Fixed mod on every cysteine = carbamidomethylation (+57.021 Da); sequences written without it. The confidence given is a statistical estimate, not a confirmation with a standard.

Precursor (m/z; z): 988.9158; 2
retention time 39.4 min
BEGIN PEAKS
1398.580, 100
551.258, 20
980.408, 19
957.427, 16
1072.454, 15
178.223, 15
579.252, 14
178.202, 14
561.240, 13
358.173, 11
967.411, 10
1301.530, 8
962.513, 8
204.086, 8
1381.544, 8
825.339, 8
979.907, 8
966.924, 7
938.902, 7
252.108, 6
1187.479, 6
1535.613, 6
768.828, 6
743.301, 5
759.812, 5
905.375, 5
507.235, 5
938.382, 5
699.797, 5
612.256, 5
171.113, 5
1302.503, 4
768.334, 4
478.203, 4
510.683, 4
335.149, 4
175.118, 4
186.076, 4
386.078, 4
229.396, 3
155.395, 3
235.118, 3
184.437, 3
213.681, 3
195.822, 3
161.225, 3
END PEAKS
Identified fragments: y1 at 175.118 | y2 at 335.149 | y4 at 612.256 | y5 at 743.301 | y7 at 957.427 | y8 at 1072.454 | y9 at 1187.479 | y10 at 1301.530 | y11 at 1398.580 | y11++ at 699.797 | y12 at 1535.613 | y12++ at 768.334 | y13++ at 825.339 | y15++ at 938.382 | b5 at 579.252 | b8 at 905.375 | y11-NH3 at 1381.544 | y12-NH3++ at 759.812 | b5-H2O at 561.240 | a2 at 171.113 | a5 at 551.258 | prec-H2O++ at 979.907 | prec-NH3++ at 980.408 | internal HP at 235.118 | internal NH at 252.108 | internal PENH at 478.203
Top hit: TPENHPNDDLTMNYCR (99%)
Theoretical neutral mass: 1975.8153 Da
Share of listed intensity explained: 71%
From protein: Apolipoprotein(a) (LPA, P14417)
Precursor neutral mass: 1975.817 Da

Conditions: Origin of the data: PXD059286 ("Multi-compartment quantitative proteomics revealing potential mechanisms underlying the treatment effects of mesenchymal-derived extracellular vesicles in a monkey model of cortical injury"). Sample source (organism): Macaca mulatta. Conditions of this sample: material: depleted plasma; health: cortical injury of primary motor cortex; time: 14 days after injury (before second infusion). Cleaved with trypsin. The instrument in this experiment was Orbitrap Fusion Lumos; ions were fragmented by HCD.